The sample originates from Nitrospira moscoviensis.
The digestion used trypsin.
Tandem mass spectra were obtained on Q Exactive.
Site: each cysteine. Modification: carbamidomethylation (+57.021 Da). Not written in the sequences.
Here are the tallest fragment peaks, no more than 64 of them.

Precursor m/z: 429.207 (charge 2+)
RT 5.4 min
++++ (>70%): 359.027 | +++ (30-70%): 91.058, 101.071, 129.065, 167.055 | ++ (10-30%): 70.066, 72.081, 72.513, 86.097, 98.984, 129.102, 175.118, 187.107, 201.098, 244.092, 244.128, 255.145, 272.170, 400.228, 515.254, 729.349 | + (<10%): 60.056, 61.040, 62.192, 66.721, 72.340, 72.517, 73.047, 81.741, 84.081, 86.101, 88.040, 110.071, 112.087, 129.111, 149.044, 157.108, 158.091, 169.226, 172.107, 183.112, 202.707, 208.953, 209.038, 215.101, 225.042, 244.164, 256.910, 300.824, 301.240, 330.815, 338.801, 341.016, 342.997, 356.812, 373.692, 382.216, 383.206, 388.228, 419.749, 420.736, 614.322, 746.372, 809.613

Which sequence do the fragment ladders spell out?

With a charge of 2+, the precursor at m/z 429.207 amounts to 856.399 Da as a neutral molecule.

y series, reading in from the C-terminus, initial value water plus a proton (19.018):
y1 175.118: +156.100 = R
y2 272.170: +97.052 = P
y3 400.228: +128.058 = Q
y4 515.254: +115.026 = D
y5 614.322: +99.068 = V
y6 729.349: +115.027 = D
What is left from the last y ion to MH+: 128.06 = a gap that may be Q, or A + G (this step gives no order)

b series, read from the N-terminus, beginning at a proton (1.007):
b? 129.065: +128.058 = a gap that may be Q, or A + G (this step gives no order)
b? 244.092: +115.027 = D

Putting the steps together: [128.058]DVDQPR. This is not a full sequence.

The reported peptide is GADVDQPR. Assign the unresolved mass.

128.058 = GA (calculated 128.059)
The whole peptide comes to 856.404 Da, against 856.399 measured.

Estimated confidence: confident, 99%
Assigned peaks: a2 = 101.07, b2 = 129.07, y4 = 515.25, y1 = 175.12, internal DV-CO = 187.11, b3 = 244.09, y3 = 400.23, imm V = 72.08, imm P = 70.07, y2-NH3 = 255.15, y6 = 729.35, y2 = 272.17, y5 = 614.32, y1-NH3 = 158.09, imm R-NH3 = 112.09, imm D = 88.04, internal DV = 215.10, y1-H2O = 157.11, y3-H2O = 382.22, y3-NH3 = 383.21, imm R = 129.11